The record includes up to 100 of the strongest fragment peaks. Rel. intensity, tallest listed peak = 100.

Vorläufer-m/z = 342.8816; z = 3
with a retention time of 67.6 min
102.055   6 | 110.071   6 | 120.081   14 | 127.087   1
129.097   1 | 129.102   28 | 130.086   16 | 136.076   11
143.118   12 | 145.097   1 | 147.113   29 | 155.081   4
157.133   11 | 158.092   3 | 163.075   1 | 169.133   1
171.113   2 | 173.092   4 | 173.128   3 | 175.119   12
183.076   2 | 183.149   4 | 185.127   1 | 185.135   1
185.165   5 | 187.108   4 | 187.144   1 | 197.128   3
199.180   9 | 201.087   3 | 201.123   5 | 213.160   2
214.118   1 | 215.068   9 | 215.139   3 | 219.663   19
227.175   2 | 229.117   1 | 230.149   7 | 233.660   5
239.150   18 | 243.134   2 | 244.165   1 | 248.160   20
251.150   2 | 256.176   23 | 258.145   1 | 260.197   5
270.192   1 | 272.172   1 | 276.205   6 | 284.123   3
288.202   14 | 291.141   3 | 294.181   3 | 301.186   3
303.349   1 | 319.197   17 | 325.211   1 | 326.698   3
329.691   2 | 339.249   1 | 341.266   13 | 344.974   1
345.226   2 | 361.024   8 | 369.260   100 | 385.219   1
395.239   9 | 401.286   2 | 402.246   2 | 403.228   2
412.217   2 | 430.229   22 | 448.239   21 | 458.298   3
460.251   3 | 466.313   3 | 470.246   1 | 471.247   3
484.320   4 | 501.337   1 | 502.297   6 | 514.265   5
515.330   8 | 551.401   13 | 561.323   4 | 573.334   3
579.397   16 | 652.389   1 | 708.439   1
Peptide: VRLPLEATK, probability 99%
Elemental formula: C46H83N13O13
Monoisotopic mass: 1025.6233 Da
Mass error: -0.3 ppm
Explained intensity: 62%
Backbone bonds with an ion: 7 of 8
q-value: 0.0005
Fragment ions:
imm. E	102.055
b2-NH3++	120.081
y1-H2O	129.102
y1-NH3	130.086
int AT-CO	145.097
y1	147.113
int AT-H2O	155.081
int AT	173.092
int EA-H2O	183.076
b3++	185.135
int EA	201.087
int LE-CO	215.139
y2-H2O	230.149
b4++	233.660
b2-NH3	239.150
int LE	243.134
y2	248.160
b2	256.176
int RL	270.192
y3-H2O	301.186
y3	319.197
y6++	329.691
a3	341.266
b3	369.260
y4-H2O	430.229
y4	448.239
b4	466.313
a5	551.401
y5	561.323
b5	579.397
b6	708.439

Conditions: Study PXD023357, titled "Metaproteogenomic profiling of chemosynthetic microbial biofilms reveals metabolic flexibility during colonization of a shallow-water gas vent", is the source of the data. Conditions of this sample: organism: microbial mat metagenome (Epsilon- and Gammaproteobacteria); material: filamentous microbial biofilm; setting: shallow-water marine gas vent, about 3 m depth; extract: total protein, Laemmli buffer and urea, in-gel trypsin digest; method: label-free nanoLC-MS/MS, C18, Q Exactive HF, data-dependent acquisition. The enzyme used for digestion was trypsin.